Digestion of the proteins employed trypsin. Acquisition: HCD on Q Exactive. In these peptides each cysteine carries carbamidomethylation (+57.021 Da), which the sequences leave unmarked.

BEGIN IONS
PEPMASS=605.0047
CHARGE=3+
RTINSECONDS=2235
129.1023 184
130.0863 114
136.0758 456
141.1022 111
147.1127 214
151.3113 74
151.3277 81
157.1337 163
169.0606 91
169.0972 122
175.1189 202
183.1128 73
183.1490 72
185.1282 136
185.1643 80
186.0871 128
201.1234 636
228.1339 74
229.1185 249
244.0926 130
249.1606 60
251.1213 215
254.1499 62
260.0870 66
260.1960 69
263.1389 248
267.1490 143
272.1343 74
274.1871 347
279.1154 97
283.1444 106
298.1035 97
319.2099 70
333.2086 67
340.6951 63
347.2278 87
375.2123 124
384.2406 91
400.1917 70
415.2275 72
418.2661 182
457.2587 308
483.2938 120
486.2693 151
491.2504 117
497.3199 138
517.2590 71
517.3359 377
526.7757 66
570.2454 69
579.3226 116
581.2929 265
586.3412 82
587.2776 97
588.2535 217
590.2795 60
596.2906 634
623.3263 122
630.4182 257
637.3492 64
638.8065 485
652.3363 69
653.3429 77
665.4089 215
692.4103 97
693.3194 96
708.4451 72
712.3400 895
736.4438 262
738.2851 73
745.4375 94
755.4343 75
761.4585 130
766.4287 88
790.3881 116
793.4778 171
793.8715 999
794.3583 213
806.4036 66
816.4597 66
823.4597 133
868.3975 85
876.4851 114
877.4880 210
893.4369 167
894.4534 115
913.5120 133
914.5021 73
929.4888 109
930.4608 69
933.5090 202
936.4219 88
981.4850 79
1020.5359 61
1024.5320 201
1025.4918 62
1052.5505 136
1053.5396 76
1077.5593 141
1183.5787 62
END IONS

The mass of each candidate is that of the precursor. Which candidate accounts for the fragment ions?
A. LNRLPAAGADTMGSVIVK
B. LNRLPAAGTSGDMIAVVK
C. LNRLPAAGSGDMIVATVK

Best fit: C
b and y ions matched: 11 for A, 11 for B and 21 for C.

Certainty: 99%
Marked peaks: y1-H2O (129.10), y1-NH3 (130.09), y1 (147.11), y4-NH3^2 (201.12), b2 (228.13), b4^2 (249.16), internal-SGD (260.09), b6^2 (333.21), y3 (347.23), b3 (384.24), y4 (418.27), b4 (497.32), y5 (517.34), b11^2 (526.78), y6 (630.42), b6 (665.41), b7 (736.44), y7 (761.46), b8 (793.48), y8 (876.49), y9 (933.51), y10 (1020.54), b11 (1052.55), y11 (1077.56), b12 (1183.58)